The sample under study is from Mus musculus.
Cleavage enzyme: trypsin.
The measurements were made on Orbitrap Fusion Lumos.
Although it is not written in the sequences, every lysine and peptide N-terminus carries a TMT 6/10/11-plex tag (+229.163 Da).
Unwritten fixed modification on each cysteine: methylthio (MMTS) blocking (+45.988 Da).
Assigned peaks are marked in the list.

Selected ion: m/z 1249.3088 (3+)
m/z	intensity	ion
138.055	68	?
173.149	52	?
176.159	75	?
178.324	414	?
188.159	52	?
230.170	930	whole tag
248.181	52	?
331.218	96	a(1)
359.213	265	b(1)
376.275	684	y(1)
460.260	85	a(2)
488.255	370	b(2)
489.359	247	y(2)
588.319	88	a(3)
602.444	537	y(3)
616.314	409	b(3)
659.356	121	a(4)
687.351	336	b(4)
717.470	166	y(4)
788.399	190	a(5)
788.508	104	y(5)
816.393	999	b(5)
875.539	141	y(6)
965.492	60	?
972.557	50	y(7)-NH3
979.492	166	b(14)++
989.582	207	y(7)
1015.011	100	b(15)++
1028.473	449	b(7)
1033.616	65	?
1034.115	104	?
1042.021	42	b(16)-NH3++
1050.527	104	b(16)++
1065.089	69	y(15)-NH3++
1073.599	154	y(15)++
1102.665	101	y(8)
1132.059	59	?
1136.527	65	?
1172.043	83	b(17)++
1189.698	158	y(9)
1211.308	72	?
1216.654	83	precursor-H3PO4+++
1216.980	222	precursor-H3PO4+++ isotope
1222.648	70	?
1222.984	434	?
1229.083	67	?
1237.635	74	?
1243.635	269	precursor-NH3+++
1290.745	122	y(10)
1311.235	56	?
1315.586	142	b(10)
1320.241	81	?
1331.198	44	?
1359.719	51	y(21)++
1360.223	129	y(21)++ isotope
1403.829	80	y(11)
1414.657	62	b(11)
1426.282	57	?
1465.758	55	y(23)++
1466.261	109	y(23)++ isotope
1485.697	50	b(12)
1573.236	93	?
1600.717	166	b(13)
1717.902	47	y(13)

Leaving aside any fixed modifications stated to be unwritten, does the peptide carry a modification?
Yes. Modification list: phosphorylation on Y17.

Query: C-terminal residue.
Lysine, written K.

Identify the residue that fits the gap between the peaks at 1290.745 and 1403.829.
The residue matching the gap of 113.084 is leucine or isoleucine (L/I), residue mass 113.084.

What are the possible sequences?
EEQAEPDGTEVADKAAY[Phospho]LTSLNSADLLK, 99%

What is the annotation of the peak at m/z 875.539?
Ion y(6) is the peak at m/z 875.539: the last 6 residues (SADLLK), charge 1+.

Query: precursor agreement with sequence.
Expected m/z 1249.3058; deviation +2.4 ppm.